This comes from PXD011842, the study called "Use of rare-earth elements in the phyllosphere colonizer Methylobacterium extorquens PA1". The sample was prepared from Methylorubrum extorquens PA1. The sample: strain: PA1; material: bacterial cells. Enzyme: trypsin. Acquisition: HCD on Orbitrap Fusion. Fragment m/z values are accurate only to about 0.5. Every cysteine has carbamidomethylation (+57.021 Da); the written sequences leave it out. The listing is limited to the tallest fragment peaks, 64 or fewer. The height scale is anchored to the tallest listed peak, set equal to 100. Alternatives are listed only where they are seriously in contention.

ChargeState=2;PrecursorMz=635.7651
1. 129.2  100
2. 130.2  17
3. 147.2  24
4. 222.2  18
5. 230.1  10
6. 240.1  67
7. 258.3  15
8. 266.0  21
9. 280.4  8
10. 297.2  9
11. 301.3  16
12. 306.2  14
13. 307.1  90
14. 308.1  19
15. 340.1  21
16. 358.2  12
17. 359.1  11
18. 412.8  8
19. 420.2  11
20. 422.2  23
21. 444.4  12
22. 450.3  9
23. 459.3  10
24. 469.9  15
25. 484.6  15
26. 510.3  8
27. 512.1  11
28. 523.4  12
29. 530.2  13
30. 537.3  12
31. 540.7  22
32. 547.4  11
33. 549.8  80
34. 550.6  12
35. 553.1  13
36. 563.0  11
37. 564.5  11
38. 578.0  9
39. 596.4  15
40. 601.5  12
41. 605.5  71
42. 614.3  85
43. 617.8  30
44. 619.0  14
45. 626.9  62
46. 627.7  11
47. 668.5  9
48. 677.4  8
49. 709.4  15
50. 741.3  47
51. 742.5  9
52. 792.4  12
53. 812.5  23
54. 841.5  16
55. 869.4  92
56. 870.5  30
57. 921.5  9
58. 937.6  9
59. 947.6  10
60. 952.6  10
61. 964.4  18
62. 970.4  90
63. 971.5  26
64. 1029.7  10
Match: (+43.01)-EKTGAGMMDCK
Match probability: 70%
What each peak is: 129.2 = y1-H2O, 147.2 = y1, 301.3 = b2, 307.1 = y2, 422.2 = y3, 459.3 = b4, 530.2 = b5, 549.8 = y10++, 553.1 = y4, 626.9 = precursor-H2O++, 741.3 = y6, 812.5 = y7, 869.4 = y8, 870.5 = y8 13C, 964.4 = b9, 970.4 = y9, 971.5 = y9 13C